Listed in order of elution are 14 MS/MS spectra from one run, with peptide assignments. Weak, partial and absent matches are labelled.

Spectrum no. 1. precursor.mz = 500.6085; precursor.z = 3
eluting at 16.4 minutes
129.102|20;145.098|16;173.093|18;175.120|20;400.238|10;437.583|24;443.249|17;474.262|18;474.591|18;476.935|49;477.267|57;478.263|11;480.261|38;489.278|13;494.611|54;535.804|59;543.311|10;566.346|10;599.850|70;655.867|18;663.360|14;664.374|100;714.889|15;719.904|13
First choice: ATEKMKTRELHR (confidence 90%)
Error: -0.1 ppm | Intensity explained: 75% | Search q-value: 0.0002 | Precursor neutral mass: 1498.804 Da | Order not fixed by the main ion series: M5-H11
Labelled peaks:
| m/z | ion |
|---|---|
| 175.120 | y1 |
| 535.804 | y8++ |
| 599.850 | y9++ |
| 400.238 | y9+++ |
| 664.374 | y10++ |
| 443.249 | y10+++ |
| 714.889 | y11++ |
| 476.935 | y11+++ |
| 173.093 | b2 |
| 663.360 | b11++ |
| 655.867 | y10-NH3++ |
| 145.098 | a2 |
| 494.611 | precursor-H2O+++ |
| 477.267 | y11+++ iso1 |

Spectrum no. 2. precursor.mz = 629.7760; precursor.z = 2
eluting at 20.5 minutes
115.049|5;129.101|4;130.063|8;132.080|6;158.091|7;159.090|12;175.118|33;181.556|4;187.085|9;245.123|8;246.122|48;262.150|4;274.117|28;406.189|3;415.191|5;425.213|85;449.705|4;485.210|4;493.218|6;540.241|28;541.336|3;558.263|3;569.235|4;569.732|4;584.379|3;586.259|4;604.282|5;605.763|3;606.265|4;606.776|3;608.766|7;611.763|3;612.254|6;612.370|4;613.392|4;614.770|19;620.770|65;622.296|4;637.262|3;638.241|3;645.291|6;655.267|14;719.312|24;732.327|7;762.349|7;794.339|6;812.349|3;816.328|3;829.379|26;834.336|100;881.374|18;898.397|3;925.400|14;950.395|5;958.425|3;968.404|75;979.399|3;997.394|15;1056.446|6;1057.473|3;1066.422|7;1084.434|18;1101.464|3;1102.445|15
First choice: SWSSRDDYSR (confidence 99%)
Error: +0.0 ppm | Intensity explained: 74% | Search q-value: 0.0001 | Precursor neutral mass: 1257.537 Da | Order not fixed by the main ion series: none
Labelled peaks:
| m/z | ion |
|---|---|
| 175.118 | y1 |
| 262.150 | y2 |
| 425.213 | y3 |
| 540.241 | y4 |
| 655.267 | y5 |
| 406.189 | y6++ |
| 898.397 | y7 |
| 449.705 | y7++ |
| 493.218 | y8++ |
| 586.259 | y9++ |
| 274.117 | b2 |
| 604.282 | b5 |
| 719.312 | b6 |
| 834.336 | b7 |
| 997.394 | b8 |
| 1084.434 | b9 |
| 158.091 | y1-NH3 |
| 245.123 | y2-NH3 |
| 637.262 | y5-H2O |
| 638.241 | y5-NH3 |
| 794.339 | y6-NH3 |
| 881.374 | y7-NH3 |
| 968.404 | y8-NH3 |
| 816.328 | b7-H2O |
| 979.399 | b8-H2O |
| 1066.422 | b9-H2O |
| 246.122 | a2 |
| 620.770 | precursor-H2O++ |
| 159.090 | W immonium |

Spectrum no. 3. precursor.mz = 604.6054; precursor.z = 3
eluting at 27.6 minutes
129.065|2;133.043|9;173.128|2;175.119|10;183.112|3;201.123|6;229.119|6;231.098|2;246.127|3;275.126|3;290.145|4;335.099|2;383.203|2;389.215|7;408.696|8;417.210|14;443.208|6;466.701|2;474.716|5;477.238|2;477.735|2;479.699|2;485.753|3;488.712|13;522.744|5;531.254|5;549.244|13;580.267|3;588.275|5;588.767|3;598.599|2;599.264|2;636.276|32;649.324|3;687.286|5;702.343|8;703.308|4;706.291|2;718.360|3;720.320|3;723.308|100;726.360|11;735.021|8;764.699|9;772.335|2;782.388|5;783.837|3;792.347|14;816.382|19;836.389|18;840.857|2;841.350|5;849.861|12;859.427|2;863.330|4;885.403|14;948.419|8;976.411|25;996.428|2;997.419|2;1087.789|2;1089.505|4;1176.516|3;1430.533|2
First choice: LDSRTENC(cam)LSSC(cam)VDR (confidence 99%)
Error: +0.3 ppm | Intensity explained: 71% | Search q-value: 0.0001 | Precursor neutral mass: 1810.794 Da | Order not fixed by the main ion series: S3-E6
Labelled peaks:
| m/z | ion |
|---|---|
| 175.119 | y1 |
| 290.145 | y2 |
| 389.215 | y3 |
| 549.244 | y4 |
| 275.126 | y4++ |
| 636.276 | y5 |
| 723.308 | y6 |
| 836.389 | y7 |
| 996.428 | y8 |
| 792.347 | y13++ |
| 849.861 | y14++ |
| 229.119 | b2 |
| 702.343 | b6 |
| 816.382 | b7 |
| 408.696 | b7++ |
| 976.411 | b8 |
| 488.712 | b8++ |
| 1089.505 | b9 |
| 1176.516 | b10 |
| 588.767 | b10++ |
| 706.291 | y6-NH3 |
| 783.837 | y13-NH3++ |
| 840.857 | y14-H2O++ |
| 841.350 | y14-NH3++ |
| 479.699 | b8-H2O++ |
| 201.123 | a2 |
| 948.419 | a8 |
| 598.599 | precursor-H2O+++ |
| 231.098 | int. TE |
| 335.099 | int. SSC(cam) |
| 133.043 | C(cam) immonium |

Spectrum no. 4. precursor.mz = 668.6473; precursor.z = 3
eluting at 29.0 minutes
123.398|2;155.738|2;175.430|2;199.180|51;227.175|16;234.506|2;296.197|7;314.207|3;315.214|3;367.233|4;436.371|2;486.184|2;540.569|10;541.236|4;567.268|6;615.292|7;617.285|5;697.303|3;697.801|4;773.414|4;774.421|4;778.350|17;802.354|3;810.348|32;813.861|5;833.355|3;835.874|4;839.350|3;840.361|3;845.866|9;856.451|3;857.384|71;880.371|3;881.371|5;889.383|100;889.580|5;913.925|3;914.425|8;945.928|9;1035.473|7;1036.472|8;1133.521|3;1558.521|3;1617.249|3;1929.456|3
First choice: IISAPEM(ox)RQESEQGPC(cam)R (confidence 90%)
Error: +0.0 ppm | Intensity explained: 75% | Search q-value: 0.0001 | Precursor neutral mass: 2002.920 Da | Order not fixed by the main ion series: P5-E6, M7-E10, S11-E12, Q13-R17
Labelled peaks:
| m/z | ion |
|---|---|
| 617.285 | y5 |
| 833.355 | y7 |
| 697.303 | y11++ |
| 810.348 | y13++ |
| 845.866 | y14++ |
| 889.383 | y15++ |
| 945.928 | y16++ |
| 227.175 | b2 |
| 314.207 | b3 |
| 857.384 | y15-CH4SO++ |
| 880.371 | y15-H2O++ |
| 913.925 | y16-CH4SO++ |
| 296.197 | b3-H2O |
| 367.233 | b4-H2O |
| 778.350 | b14-NH3++ |
| 199.180 | a2 |
| 697.801 | y11++ iso1 |

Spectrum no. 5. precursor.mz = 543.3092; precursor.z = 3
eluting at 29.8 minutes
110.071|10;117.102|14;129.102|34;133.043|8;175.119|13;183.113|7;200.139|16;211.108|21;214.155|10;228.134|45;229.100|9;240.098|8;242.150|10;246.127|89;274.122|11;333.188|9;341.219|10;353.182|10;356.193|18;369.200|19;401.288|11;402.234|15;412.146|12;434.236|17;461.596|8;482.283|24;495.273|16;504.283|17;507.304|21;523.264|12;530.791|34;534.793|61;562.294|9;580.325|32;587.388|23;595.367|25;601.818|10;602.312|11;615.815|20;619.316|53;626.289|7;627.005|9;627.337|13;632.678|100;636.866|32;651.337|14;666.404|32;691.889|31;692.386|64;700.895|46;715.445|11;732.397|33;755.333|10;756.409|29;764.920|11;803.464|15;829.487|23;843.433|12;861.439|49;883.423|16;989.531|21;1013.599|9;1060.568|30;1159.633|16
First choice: VQQLVAKELGQTGTR (confidence 99%)
Error: +0.3 ppm | Intensity explained: 48% | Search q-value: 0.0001 | Precursor neutral mass: 1626.906 Da | Order not fixed by the main ion series: G13-T14
Labelled peaks:
| m/z | ion |
|---|---|
| 175.119 | y1 |
| 333.188 | y3 |
| 434.236 | y4 |
| 562.294 | y5 |
| 619.316 | y6 |
| 732.397 | y7 |
| 861.439 | y8 |
| 989.531 | y9 |
| 495.273 | y9++ |
| 1060.568 | y10 |
| 530.791 | y10++ |
| 1159.633 | y11 |
| 580.325 | y11++ |
| 636.866 | y12++ |
| 700.895 | y13++ |
| 764.920 | y14++ |
| 228.134 | b2 |
| 356.193 | b3 |
| 843.433 | y8-H2O |
| 691.889 | y13-H2O++ |
| 692.386 | y13-NH3++ |
| 756.409 | y14-NH3++ |
| 211.108 | b2-NH3 |
| 200.139 | a2 |
| 214.155 | int. QL-CO |
| 242.150 | int. QL |
| 341.219 | int. QLV |
Probably mixed in: C(cam)LPRQDEEKPLHALLHGR/4 at m/z 543.04, with b2 274.122, y3 369.200, y4 482.283, y5 595.367, y6 666.404, y7 803.464, y9 1013.599

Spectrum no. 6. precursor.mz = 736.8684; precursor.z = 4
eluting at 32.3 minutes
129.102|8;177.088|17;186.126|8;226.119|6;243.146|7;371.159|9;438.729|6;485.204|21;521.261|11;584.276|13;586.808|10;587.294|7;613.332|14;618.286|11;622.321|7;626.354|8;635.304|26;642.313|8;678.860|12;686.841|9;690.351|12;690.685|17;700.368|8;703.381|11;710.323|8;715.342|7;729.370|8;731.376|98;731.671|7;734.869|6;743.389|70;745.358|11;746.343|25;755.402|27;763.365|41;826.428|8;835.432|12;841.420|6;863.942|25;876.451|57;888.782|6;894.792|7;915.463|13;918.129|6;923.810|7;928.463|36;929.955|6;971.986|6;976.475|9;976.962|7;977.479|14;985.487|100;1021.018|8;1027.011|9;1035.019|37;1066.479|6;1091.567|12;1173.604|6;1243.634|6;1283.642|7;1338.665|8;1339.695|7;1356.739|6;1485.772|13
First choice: TGRESSLPSKEALEPSGENVIQNKESTG (confidence 99%)
Error: +0.8 ppm | Intensity explained: 77% | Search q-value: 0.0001 | Precursor neutral mass: 2943.444 Da | Order not fixed by the main ion series: T1-S6, P8-S9, K10-E11, P15-S16, K24-S26, T27-G28
Labelled peaks:
| m/z | ion |
|---|---|
| 177.088 | y2 |
| 521.261 | y5 |
| 635.304 | y6 |
| 763.365 | y7 |
| 876.451 | y8 |
| 438.729 | y8++ |
| 618.286 | b6 |
| 731.376 | b7 |
| 915.463 | b9 |
| 586.808 | b11++ |
| 1243.634 | b12 |
| 622.321 | b12++ |
| 678.860 | b13++ |
| 1485.772 | b14 |
| 743.389 | b14++ |
| 835.432 | b16++ |
| 863.942 | b17++ |
| 928.463 | b18++ |
| 985.487 | b19++ |
| 1035.019 | b20++ |
| 690.351 | b20+++ |
| 1091.567 | b21++ |
| 745.358 | y7-H2O |
| 746.343 | y7-NH3 |
| 1339.695 | b13-NH3 |
| 734.869 | b14-NH3++ |
| 826.428 | b16-H2O++ |
| 976.475 | b19-H2O++ |
| 703.381 | a7 |
| 243.146 | int. NK |
| 371.159 | int. EPSG |
| 485.204 | int. PSGEN |
| 584.276 | int. PSGENV |
| 626.354 | int. PSKEAL |
| 690.685 | b20+++ iso1 |

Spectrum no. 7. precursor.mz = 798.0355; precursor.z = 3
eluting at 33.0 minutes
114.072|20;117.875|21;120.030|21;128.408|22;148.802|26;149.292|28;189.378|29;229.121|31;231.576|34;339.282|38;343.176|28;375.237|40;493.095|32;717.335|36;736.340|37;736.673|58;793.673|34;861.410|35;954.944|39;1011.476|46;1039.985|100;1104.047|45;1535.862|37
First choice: GGAGAGGGWKLAEEESC(cam)REDVTR (confidence 60%)
Precursor neutral mass: 2391.085 Da
Labelled peaks:
| m/z | ion |
|---|---|
| 375.237 | y3 |
| 861.410 | y14++ |
| 1011.476 | y17++ |
| 1039.985 | y18++ |
| 736.340 | y20+++ |
| 736.673 | y20+++ iso1 |

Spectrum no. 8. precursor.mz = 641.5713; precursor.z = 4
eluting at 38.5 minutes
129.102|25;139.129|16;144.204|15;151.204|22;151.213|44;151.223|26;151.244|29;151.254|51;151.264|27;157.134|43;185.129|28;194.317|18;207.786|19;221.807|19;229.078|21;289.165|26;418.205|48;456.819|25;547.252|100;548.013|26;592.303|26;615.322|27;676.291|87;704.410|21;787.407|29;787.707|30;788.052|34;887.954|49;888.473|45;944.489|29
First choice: ALEEKNKNFQKELSDLEEENR (confidence 90%)
Error: -0.0 ppm | Intensity explained: 43% | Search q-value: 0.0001 | Precursor neutral mass: 2562.256 Da | Order not fixed by the main ion series: A1-L2, E3-D15, N20-R21
Labelled peaks:
| m/z | ion |
|---|---|
| 289.165 | y2 |
| 418.205 | y3 |
| 547.252 | y4 |
| 676.291 | y5 |
| 185.129 | b2 |
| 887.954 | b15++ |
| 592.303 | b15+++ |
| 944.489 | b16++ |
| 157.134 | a2 |

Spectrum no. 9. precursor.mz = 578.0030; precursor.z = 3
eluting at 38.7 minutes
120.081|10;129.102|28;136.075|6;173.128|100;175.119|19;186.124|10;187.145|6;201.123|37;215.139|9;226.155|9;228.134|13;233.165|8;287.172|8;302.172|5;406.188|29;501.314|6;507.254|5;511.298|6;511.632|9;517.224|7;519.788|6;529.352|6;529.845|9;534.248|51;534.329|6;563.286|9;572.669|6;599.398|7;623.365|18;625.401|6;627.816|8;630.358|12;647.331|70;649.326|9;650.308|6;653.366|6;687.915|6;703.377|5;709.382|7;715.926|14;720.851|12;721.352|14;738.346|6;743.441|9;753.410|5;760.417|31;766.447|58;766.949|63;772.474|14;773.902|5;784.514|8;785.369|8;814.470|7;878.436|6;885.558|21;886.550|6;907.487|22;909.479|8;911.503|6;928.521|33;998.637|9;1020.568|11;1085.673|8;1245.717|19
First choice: SLTGKPKLFIIQAC(cam)R (confidence 99%)
Error: +0.4 ppm | Intensity explained: 66% | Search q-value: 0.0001 | Precursor neutral mass: 1730.987 Da | Order not fixed by the main ion series: S1-L2, G4-K5, P6-K7, A13-C14
Labelled peaks:
| m/z | ion |
|---|---|
| 175.119 | y1 |
| 406.188 | y3 |
| 534.248 | y4 |
| 647.331 | y5 |
| 760.417 | y6 |
| 907.487 | y7 |
| 1020.568 | y8 |
| 1245.717 | y10 |
| 623.365 | y10++ |
| 715.926 | y12++ |
| 766.447 | y13++ |
| 511.298 | y13+++ |
| 201.123 | b2 |
| 302.172 | b3 |
| 1085.673 | b10 |
| 517.224 | y4-NH3 |
| 814.470 | y14-NH3++ |
| 534.329 | b10-H2O++ |
| 173.128 | a2 |
| 186.124 | int. GK |
| 187.145 | int. LT-CO |
| 215.139 | int. LT |
| 226.155 | int. KP |
| 287.172 | int. TGK |
| 599.398 | int. PKLFI |
| 120.081 | F immonium |
| 511.632 | y13+++ iso1 |
| 766.949 | y13++ iso1 |

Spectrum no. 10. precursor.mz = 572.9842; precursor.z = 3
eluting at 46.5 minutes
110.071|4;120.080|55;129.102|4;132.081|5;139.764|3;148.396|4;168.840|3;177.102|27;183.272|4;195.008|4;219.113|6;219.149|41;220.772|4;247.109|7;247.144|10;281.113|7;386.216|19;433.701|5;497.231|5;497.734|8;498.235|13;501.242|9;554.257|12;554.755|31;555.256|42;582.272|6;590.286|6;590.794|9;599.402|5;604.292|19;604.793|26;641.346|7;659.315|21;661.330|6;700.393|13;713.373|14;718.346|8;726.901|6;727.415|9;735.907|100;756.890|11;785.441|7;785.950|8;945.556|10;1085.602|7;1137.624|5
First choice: FVAGLRTSLLSADGGPR (confidence 90%)
Error: -0.6 ppm | Intensity explained: 54% | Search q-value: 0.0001 | Precursor neutral mass: 1715.931 Da | Order not fixed by the main ion series: G4-L9, S11-A12, G14-R17
Labelled peaks:
| m/z | ion |
|---|---|
| 386.216 | y4 |
| 501.242 | y5 |
| 659.315 | y7 |
| 700.393 | y14++ |
| 735.907 | y15++ |
| 785.441 | y16++ |
| 247.144 | b2 |
| 945.556 | b9 |
| 555.256 | y6-NH3 |
| 726.901 | y15-H2O++ |
| 219.149 | a2 |
| 120.080 | F immonium |
| 785.950 | y16++ iso1 |

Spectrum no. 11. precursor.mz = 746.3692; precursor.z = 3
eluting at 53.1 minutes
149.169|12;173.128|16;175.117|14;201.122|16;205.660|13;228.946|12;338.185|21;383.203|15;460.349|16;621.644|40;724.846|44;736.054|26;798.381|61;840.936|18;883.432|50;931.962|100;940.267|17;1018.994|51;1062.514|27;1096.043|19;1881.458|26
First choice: LSSSPGLFGAFSVRGNEPGSDR (confidence 90%)
Error: -0.7 ppm | Intensity explained: 62% | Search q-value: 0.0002 | Precursor neutral mass: 2236.086 Da | Order not fixed by the main ion series: G6-L7, G9-D21
Labelled peaks:
| m/z | ion |
|---|---|
| 175.117 | y1 |
| 724.846 | y14++ |
| 798.381 | y15++ |
| 883.432 | y17++ |
| 931.962 | y18++ |
| 1018.994 | y20++ |
| 1062.514 | y21++ |
| 201.122 | b2 |
| 173.128 | a2 |

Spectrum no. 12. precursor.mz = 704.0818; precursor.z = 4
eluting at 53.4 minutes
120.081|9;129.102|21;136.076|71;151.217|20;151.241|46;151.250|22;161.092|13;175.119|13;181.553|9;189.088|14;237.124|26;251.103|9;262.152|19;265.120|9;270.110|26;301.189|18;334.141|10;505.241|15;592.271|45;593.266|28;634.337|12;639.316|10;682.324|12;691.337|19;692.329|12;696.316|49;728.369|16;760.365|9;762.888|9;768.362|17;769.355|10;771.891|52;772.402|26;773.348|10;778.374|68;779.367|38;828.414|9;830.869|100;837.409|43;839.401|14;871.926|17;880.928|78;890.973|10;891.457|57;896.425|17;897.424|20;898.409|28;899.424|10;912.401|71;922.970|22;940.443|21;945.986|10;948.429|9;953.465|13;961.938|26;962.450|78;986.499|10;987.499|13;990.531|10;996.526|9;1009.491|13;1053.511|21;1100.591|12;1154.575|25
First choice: HGMFLVRDSSTC(cam)PGDYVLSVSENSR (confidence 90%)
Error: +2.6 ppm | Intensity explained: 39% | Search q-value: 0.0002 | Precursor neutral mass: 2812.298 Da | Order not fixed by the main ion series: H1-C12, P13-G14, E22-N23
Labelled peaks:
| m/z | ion |
|---|---|
| 175.119 | y1 |
| 262.152 | y2 |
| 505.241 | y4 |
| 592.271 | y5 |
| 691.337 | y6 |
| 778.374 | y7 |
| 891.457 | y8 |
| 990.531 | y9 |
| 696.316 | b12++ |
| 773.348 | b14++ |
| 830.869 | b15++ |
| 912.401 | b16++ |
| 961.938 | b17++ |
| 760.365 | y7-H2O |
| 270.110 | int. PGD |
| 120.081 | F immonium |
| 136.076 | Y immonium |

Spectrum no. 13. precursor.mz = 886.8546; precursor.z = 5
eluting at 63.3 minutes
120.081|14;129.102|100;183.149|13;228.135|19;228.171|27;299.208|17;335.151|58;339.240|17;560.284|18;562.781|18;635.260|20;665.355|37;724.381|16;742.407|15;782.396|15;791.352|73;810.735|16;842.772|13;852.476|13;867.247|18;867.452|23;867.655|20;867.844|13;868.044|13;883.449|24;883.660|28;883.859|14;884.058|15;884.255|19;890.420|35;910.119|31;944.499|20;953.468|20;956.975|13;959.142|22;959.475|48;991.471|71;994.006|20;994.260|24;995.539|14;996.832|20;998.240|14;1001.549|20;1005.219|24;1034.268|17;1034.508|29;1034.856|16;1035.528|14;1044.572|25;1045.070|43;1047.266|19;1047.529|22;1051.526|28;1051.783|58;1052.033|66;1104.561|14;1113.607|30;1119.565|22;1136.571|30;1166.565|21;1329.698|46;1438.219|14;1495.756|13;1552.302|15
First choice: VKAC(cam)TTEEDQEKLMQITSLHSLNAFLLPIKTVGVQGDC(cam)R (confidence 90%)
Error: -1.7 ppm | Intensity explained: 47% | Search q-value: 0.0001 | Precursor neutral mass: 4429.237 Da | Order not fixed by the main ion series: V1-K2, C4-T5, T6-L19, N23-A24, P28-I29, G33-V34, Q35-D37, C38-R39
Labelled peaks:
| m/z | ion |
|---|---|
| 335.151 | y2 |
| 635.260 | y5 |
| 791.352 | y7 |
| 890.420 | y8 |
| 991.471 | y9 |
| 1119.565 | y10 |
| 1329.698 | y12 |
| 665.355 | y12++ |
| 944.499 | y17++ |
| 1044.572 | y19++ |
| 742.407 | y20+++ |
| 228.171 | b2 |
| 299.208 | b3 |
| 560.284 | b5 |
| 810.735 | b21+++ |
| 910.119 | b24+++ |
| 1438.219 | b25++ |
| 959.142 | b25+++ |
| 996.832 | b26+++ |
| 1104.561 | b29+++ |
| 883.449 | precursor-NH3^5 |
| 228.135 | int. LN |
| 339.240 | int. PIK |
| 120.081 | F immonium |
| 959.475 | b25+++ iso1 |
| 1045.070 | y19++ iso1 |

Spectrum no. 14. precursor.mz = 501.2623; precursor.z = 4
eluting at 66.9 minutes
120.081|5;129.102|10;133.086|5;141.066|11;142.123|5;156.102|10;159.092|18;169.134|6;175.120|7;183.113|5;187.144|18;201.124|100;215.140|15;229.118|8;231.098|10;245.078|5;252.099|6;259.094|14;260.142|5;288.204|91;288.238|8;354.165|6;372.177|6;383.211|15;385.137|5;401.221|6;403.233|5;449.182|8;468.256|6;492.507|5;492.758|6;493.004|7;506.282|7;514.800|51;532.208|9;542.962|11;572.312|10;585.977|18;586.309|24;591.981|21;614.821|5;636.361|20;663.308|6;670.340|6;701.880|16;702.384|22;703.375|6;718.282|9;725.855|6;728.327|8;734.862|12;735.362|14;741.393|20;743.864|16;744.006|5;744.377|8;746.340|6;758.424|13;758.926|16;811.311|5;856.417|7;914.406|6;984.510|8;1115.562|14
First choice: DIEEIMKDIRNLEDIR (confidence 99%)
Error: +0.0 ppm | Intensity explained: 54% | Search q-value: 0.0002 | Precursor neutral mass: 2001.020 Da | Order not fixed by the main ion series: D1-I2, I9-E13
Labelled peaks:
| m/z | ion |
|---|---|
| 175.120 | y1 |
| 288.204 | y2 |
| 403.233 | y3 |
| 514.800 | y8++ |
| 572.312 | y9++ |
| 636.361 | y10++ |
| 701.880 | y11++ |
| 468.256 | y11+++ |
| 758.424 | y12++ |
| 591.981 | y14+++ |
| 229.118 | b2 |
| 741.393 | y6-H2O |
| 506.282 | y8-NH3++ |
| 670.340 | b11-H2O++ |
| 201.124 | a2 |
| 231.098 | int. EE-CO |
| 245.078 | int. ED |
| 259.094 | int. EE |
| 372.177 | int. IEE |
| 702.384 | y11++ iso1 |
| 758.926 | y12++ iso1 |

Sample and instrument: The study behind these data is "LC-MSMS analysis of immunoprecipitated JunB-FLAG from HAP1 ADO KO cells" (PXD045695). The sample is from Homo sapiens. Sample details: strain: HAP1; material: cells; genotype: ADO knockout, transfected with JUNB-FLAG plasmid; health: chronic myelogenous leukemia derived cell line; treatment: non-targeting control siRNA; dose: 25 nM siRNA; medium: IMDM; extract: JUNB-FLAG immunoprecipitation (Flag-Trap), Arg-C digest. For these measurements the instrument was Orbitrap Eclipse and fragmentation was done by HCD.